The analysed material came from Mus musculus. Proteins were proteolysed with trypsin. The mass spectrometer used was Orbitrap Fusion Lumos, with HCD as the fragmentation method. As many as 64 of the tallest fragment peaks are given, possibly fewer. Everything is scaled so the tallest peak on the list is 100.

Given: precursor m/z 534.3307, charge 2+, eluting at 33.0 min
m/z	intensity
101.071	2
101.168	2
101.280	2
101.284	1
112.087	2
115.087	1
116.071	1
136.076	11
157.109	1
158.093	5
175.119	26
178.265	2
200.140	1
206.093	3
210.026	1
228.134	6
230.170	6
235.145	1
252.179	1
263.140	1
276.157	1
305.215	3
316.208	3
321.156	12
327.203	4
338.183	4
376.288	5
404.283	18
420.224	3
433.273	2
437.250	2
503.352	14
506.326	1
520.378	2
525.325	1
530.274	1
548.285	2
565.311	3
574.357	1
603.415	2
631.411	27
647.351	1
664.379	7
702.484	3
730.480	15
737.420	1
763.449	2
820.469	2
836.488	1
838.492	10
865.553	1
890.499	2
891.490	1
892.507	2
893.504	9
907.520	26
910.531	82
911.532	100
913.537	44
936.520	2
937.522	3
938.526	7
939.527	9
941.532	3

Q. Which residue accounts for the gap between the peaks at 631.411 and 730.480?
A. The gap is 99.069, which matches valine (V), residue mass 99.068.

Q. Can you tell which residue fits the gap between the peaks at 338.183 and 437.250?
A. The spacing comes out at 99.067. That corresponds to valine (V), residue mass 99.068.

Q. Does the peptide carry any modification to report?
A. Yes, the peptide has a TMTpro tag on the N-terminus.

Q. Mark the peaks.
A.
175.12	y(1)
338.18	y(2)
437.25	y(3)
565.31	y(5)
664.38	y(6)
404.28	b(1)
503.35	b(2)
631.41	b(4)
730.48	b(5)
157.11	y(1)-H2O
158.09	y(1)-NH3
321.16	y(2)-NH3
420.22	y(3)-NH3
548.29	y(5)-NH3
647.35	y(6)-NH3
376.29	a(1)
603.42	a(4)
702.48	a(5)
525.33	parent-H2O(2+)
228.13	int. VGA
327.20	int. VGAV
112.09	imm R-NH3
136.08	imm Y
305.22	intact tag

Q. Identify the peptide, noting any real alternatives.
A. [TMTpro]-VVGAVYR
Confidence in the match: very high